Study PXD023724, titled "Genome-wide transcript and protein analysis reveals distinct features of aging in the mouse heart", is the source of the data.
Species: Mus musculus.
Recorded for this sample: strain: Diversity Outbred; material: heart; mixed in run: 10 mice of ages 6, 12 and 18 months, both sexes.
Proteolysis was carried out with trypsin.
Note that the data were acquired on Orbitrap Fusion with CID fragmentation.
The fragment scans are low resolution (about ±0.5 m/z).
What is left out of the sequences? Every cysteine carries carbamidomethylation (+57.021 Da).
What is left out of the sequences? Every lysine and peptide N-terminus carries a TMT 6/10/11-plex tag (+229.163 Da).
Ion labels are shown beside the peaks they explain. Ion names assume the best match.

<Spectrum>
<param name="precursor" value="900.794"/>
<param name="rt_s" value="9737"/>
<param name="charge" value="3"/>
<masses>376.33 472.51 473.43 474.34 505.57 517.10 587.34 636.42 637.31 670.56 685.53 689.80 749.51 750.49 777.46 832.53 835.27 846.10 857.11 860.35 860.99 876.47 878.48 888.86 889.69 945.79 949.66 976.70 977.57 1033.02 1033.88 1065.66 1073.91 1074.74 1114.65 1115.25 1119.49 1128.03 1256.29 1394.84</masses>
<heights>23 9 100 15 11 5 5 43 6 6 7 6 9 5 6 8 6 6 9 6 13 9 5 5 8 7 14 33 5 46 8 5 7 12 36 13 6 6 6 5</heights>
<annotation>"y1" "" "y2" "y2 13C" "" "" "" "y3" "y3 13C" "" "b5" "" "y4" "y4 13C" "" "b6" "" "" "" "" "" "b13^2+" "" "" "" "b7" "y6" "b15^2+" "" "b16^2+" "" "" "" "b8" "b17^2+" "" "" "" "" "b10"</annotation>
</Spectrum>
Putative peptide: LGDGLFLQ(+0.98)CCEEVAELYPK (98%)
Modified residues: deamidation on Q8 | Molecular formula: C115[13C]8H192N24[15N]2O37S2 | Explained intensity: 70% | Bonds covered: 10 of 18 | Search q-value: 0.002 | Protein's organism: Mus musculus